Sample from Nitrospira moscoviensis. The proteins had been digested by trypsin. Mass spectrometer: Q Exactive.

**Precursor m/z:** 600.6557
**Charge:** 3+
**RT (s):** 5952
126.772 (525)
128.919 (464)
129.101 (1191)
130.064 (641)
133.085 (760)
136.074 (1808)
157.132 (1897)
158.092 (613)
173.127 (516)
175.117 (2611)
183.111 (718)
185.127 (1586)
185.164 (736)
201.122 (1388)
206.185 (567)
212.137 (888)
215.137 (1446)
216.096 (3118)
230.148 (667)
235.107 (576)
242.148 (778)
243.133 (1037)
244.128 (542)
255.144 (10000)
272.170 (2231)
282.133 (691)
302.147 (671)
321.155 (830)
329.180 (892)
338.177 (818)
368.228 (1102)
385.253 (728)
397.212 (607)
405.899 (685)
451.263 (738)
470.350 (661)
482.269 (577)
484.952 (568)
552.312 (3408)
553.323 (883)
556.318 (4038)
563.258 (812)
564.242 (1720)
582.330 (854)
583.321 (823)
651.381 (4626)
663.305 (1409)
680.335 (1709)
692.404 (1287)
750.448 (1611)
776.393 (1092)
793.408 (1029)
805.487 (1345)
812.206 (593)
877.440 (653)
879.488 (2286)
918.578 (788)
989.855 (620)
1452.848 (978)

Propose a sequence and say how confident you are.
QSLHDVIQEVVTLYR
Posterior probability: 99%
Alternative assignments: nothing close

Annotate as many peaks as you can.
ion	m/z
y1	175.117
y2	338.177
y3	451.263
y4	552.312
y5	651.381
y6	750.448
y7	879.488
b2	216.096
b3	329.180
b6	680.335
b7	793.408
b7^2	397.212
y1-NH3	158.092
y2-NH3	321.155
b5-H2O	563.258
b5-NH3	564.242
b5-H2O^2	282.133
b6-NH3	663.305
b7-NH3	776.393
internal SL-CO	173.127
internal SL-H2O	183.111
internal SL	201.122
internal TL	215.137
internal IQ	242.148
Imm-Y	136.074

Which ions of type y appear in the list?
y1, y2, y3, y4, y5, y6 and y7.